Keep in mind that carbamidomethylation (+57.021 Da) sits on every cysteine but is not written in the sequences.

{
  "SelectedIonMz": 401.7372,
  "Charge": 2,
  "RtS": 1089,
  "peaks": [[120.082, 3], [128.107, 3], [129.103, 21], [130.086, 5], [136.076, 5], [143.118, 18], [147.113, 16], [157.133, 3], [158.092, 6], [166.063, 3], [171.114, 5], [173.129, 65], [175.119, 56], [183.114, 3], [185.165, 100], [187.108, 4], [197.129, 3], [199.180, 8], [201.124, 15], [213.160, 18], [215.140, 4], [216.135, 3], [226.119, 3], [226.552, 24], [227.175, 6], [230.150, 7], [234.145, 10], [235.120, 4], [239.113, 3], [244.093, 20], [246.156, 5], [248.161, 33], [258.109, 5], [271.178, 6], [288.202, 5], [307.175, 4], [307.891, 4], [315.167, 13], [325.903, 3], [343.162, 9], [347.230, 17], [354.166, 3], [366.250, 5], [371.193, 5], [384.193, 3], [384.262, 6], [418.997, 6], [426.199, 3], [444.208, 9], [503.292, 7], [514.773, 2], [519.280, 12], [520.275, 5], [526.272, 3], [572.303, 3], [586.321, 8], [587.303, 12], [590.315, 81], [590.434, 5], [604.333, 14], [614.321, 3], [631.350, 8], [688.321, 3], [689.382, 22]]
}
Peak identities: a2 = 185.17 | y6 = 590.32 | internal VT-CO = 173.13 | y2 = 248.16 | y7 = 689.38 | y1-H2O = 129.10 | internal AGD = 244.09 | b2 = 213.16 | internal VA-CO = 143.12 | y3 = 347.23 | y1 = 147.11 | internal VT = 201.12 | y5 = 519.28 | internal VAGD = 343.16 | y2-H2O = 230.15 | internal VA = 171.11 | y1-NH3 = 130.09 | y6-H2O = 572.30 | internal VT-H2O = 183.11
Call: LVAGDVTK - confident
Modifications: none
Calculated mass: 801.4596 Da
Precursor error: +0.3 ppm
Intensity explained: 61%
Backbone bonds with an ion: 6 of 7
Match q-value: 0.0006
Stretches of unproven order: G4-D5

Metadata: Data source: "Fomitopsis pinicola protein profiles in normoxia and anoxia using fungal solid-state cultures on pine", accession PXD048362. The sample was sourced from Fomitopsis pinicola. Proteins were cut into peptides with trypsin. The mass spectrometer was Orbitrap Exploris 480.